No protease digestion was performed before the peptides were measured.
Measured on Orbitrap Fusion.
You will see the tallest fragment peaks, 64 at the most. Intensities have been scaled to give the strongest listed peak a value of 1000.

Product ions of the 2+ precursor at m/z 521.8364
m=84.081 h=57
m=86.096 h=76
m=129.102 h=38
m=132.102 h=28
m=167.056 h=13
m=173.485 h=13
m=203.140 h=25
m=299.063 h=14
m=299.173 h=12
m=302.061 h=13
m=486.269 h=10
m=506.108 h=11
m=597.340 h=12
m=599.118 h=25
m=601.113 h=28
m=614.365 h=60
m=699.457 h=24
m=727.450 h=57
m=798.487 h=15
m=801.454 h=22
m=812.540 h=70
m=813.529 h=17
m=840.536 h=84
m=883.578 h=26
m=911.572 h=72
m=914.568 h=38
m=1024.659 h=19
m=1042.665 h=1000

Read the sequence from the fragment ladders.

With a charge of 2+, the precursor at m/z 521.8364 amounts to 1041.658 Da as a neutral molecule.

y ions read from the C-terminal end; the starting point is water plus a proton (19.018):
y1 132.102: +113.084 = L/I
y2 203.140: +71.038 = A
y(n) 813.529: +610.389 = a stretch that the mass alone does not identify
y(n) 914.568: +101.039 = T
What remains between the final y ion and the whole peptide (MH+)? 128.10 = K

Starting from a proton (1.007), the b series reads from the N-terminus:
b(n) 614.365: +613.358 = a stretch that the mass alone does not identify
b(n) 727.450: +113.085 = L/I
b(n) 840.536: +113.086 = L/I
b(n) 911.572: +71.036 = A
What remains between the final b ion and the whole peptide (MH+, less water)? 113.08 = L/I

The complement of y 813.529 lies 384.22 from b 614.365: a stretch that the mass alone does not identify

Combined: KT<gap 384.22>LLAL. These steps give only the mass of each gap. Leu and Ile weigh the same, so both are written L.

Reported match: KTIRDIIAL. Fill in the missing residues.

The gap of 384.22 is IRD, calculated 384.212.
The whole peptide comes to 1041.655 Da, against 1041.658 measured.

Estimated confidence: firm
Ions assigned:
- 84.081: imm(K-NH3)
- 86.096: imm(L/I)
- 132.102: y1
- 203.140: y2
- 299.173: b5-NH3^2
- 486.269: TIRD internal
- 597.340: b5-NH3
- 614.365: b5
- 699.457: a6
- 727.450: b6
- 812.540: a7
- 813.529: y7
- 840.536: b7
- 883.578: a8
- 911.572: b8
- 914.568: y8
- 1042.665: parent